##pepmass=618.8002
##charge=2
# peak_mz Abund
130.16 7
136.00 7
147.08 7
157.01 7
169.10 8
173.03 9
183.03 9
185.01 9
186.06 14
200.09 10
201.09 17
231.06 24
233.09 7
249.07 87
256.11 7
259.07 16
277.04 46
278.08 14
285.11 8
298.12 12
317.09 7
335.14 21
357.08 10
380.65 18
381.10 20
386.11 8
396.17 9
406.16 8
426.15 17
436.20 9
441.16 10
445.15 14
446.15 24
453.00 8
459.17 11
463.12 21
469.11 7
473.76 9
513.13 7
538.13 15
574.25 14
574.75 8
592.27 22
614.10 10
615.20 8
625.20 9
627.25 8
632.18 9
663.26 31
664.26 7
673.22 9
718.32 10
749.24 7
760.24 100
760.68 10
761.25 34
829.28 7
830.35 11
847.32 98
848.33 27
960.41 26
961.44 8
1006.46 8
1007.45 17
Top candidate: EFISPAEQGMK
Match probability: 99%
Calculated mass: 1235.5856 Da
Share of listed intensity explained: 61%
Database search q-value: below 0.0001
Protein match: Elongation factor G 1 (fusA1, Q118Z3)
Residues: 533-543
Taxon: Trichodesmium erythraeum
Measured neutral mass: 1235.586 Da
Order not shown by the fragments: E1-F2
Matched peaks: 760.24 is y7, 847.32 is y8, 249.07 is a2, 277.04 is b2, 663.26 is y6, 848.33 is y8 13C, 960.41 is y9, 446.15 is y4-NH3, 592.27 is y5, 463.12 is y4, 335.14 is y3, 380.65 is y7++, 259.07 is b2-H2O, 574.25 is b5, 278.08 is y2, 445.15 is y4-H2O, 830.35 is y8-NH3, 459.17 is b4-H2O, 627.25 is b6-H2O, 961.44 is y9 13C, 130.16 is y1-NH3, 317.09 is y3-H2O, 664.26 is y6 13C, 147.08 is y1, 829.28 is y8-H2O

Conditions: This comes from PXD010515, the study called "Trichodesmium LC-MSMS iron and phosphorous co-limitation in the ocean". Source organism: Trichodesmium erythraeum IMS101. Conditions of this sample: strain: IMS101. The protease used was trypsin. The instrument in this experiment was Orbitrap Fusion. Low-resolution MS/MS; allow 0.5 m/z on fragment masses.